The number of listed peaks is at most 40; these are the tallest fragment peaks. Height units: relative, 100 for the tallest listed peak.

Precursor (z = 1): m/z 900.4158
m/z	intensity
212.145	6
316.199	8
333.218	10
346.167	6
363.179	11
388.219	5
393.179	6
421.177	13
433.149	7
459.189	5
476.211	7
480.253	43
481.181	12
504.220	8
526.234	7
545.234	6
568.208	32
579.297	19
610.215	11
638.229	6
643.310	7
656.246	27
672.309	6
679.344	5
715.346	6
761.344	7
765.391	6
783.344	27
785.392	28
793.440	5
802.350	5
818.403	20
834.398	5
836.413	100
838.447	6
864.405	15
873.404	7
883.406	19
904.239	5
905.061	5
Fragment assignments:
- 836.41: precursor-CH4SO
- 480.25: y_4
- 568.21: b_5
- 785.39: y_7
- 783.34: b_7
- 883.41: precursor-NH3
- 421.18: b_4
- 363.18: int M(ox)SK
- 333.22: y_3
- 504.22: b_5-CH4SO
- 643.31: y_5
- 526.23: int YM(ox)SK
- 393.18: a_4
Putative peptide: DAAYM(ox)SKV
ID confidence: 0.90
Runners-up: EYQM(ox)KSV, 0.05
Different peptides fit this precursor.
Modifications: oxidation on M5
Molecular formula: C38H61N9O14S
Calculated monoisotopic mass: 899.4059 Da
Mass error: +2.9 ppm
Matched intensity: 58%
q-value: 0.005
Order not shown by the fragments: S6-K7

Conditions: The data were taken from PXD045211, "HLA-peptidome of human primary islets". The sample comes from Homo sapiens. Recorded for this sample: material: pancreatic islets; clinical group: non-diabetic donor; treatment: none (untreated); extract: HLA class I-bound peptides (W6/32 immunoprecipitation). No protease was added before measurement. The peptides were measured on timsTOF SCP.